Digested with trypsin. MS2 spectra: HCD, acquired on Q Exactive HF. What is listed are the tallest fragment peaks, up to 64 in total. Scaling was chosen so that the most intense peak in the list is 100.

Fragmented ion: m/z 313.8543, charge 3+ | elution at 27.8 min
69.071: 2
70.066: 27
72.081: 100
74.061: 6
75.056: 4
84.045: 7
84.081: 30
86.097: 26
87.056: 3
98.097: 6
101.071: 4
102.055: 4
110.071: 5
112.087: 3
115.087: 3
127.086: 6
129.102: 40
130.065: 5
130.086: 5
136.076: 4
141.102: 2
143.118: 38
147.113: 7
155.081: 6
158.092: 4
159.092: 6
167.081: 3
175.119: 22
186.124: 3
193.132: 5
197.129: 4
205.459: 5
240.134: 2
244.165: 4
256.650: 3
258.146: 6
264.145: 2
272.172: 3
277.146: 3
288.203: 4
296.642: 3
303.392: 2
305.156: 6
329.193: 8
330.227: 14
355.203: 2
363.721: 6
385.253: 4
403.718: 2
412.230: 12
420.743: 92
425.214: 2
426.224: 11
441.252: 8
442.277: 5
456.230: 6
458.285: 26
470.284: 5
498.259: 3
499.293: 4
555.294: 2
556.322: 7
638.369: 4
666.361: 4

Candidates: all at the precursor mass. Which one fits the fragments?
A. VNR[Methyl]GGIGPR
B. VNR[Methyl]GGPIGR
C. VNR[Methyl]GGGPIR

C, namely VNR[Methyl]GGGPIR. For the b and y ions, the match counts are 9 for A, 7 for B and 11 for C.

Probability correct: 90%
What each peak is:
| m/z | ion |
|---|---|
| 70.07 | Imm-P |
| 72.08 | Imm-V |
| 86.10 | Imm-L/I |
| 87.06 | Imm-N |
| 112.09 | Imm-R-17 |
| 127.09 | internal GP-28 |
| 155.08 | internal GP |
| 158.09 | y1-17 |
| 175.12 | y1 |
| 186.12 | a2 |
| 193.13 | y3^2 |
| 288.20 | y2 |
| 355.20 | y7-17^2 |
| 363.72 | y7^2 |
| 385.25 | y3 |
| 412.23 | y8-17^2 |
| 420.74 | y8^2 |
| 441.25 | b4 |
| 442.28 | y4 |
| 499.29 | y5 |
| 555.29 | b6 |
| 556.32 | y6 |